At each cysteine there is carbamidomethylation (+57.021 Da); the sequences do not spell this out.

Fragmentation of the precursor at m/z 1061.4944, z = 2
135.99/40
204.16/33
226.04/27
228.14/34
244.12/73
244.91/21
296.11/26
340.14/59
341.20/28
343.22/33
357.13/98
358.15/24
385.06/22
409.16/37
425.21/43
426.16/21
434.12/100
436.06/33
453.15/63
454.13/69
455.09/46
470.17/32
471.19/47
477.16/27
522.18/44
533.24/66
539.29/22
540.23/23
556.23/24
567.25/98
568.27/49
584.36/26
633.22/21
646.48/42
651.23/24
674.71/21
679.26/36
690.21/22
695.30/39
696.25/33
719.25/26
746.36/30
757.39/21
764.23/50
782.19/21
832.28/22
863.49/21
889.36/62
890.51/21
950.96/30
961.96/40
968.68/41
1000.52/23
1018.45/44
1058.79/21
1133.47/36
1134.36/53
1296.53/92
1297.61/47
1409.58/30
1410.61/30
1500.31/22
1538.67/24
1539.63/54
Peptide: QDLNLEIYDEGGELVDDGK
Posterior probability: 99%
Next best: none found
Theoretical neutral mass: 2120.9750 Da; Precursor error: -0.3 ppm; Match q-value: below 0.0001; Protein's organism: Trichodesmium erythraeum; Observed mass: 2120.974 Da; Residues whose order the peaks leave open: Q1-D2, G12-E13, G18-K19
Peak annotations: 135.99 (Imm-Y) | 204.16 (y2) | 226.04 (b2-H2O) | 244.12 (b2) | 340.14 (b3-NH3) | 357.13 (b3) | 358.15 (b3 13C) | 434.12 (y4) | 453.15 (b4-H2O) | 454.13 (b4-NH3) | 471.19 (b4) | 533.24 (y5) | 556.23 (a5) | 567.25 (b5-NH3 or y11^2+) | 584.36 (b5) | 646.48 (y6) | 695.30 (b6-H2O) | 757.39 (y7-H2O) | 832.28 (y8) | 889.36 (y9) | 890.51 (y9 13C) | 1000.52 (y10-H2O) | 1018.45 (y10) | 1133.47 (y11) | 1296.53 (y12) | 1297.61 (y12 13C) | 1409.58 (y13) | 1410.61 (y13 13C) | 1538.67 (y14)

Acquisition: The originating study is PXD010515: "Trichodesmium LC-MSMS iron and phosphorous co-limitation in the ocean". organism=Trichodesmium erythraeum IMS101. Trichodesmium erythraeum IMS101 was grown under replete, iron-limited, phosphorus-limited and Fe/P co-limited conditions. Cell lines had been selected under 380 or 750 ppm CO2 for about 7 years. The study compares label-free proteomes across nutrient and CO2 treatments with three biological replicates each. The sample: strain: IMS101. Protease for the digest: trypsin. Instrument | Orbitrap Fusion. Expect fragment mass errors of up to 0.5 m/z.